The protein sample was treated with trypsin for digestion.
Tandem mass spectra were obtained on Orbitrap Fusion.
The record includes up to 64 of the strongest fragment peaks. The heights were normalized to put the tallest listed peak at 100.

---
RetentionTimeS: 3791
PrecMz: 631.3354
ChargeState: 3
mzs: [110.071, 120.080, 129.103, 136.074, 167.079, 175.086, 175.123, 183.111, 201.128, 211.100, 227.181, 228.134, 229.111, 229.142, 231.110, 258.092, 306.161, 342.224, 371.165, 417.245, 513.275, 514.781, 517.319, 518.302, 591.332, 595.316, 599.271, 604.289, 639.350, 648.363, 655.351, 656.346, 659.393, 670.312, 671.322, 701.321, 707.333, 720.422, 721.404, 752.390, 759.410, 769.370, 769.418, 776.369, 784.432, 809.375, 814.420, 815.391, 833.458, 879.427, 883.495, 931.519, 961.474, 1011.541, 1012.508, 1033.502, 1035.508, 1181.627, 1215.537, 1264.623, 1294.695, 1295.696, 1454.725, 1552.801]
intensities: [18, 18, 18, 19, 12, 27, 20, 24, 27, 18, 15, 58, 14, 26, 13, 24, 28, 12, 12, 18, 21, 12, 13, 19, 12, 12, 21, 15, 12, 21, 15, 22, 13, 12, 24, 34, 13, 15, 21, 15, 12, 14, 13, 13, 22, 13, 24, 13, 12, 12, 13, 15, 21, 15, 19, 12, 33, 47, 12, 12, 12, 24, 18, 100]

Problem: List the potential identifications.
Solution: LNIPC[Carbamidomethyl]LGLEINHTIER
Confidence in the match: secure, 99%

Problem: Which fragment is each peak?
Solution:
m/z 110.071: imm. H
m/z 228.134: b(2)
m/z 417.245: y(3)
m/z 518.302: y(4)
m/z 639.350: y(11)-NH3^2
m/z 655.351: y(5)
m/z 1011.541: y(8)
m/z 1181.627: y(10)
m/z 1294.695: y(11)
m/z 1454.725: y(12)

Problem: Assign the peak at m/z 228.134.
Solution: The signal at m/z 228.134 corresponds to b(2), namely the first 2 residues (LN), charge 1+.

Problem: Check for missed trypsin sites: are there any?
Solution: No missed sites.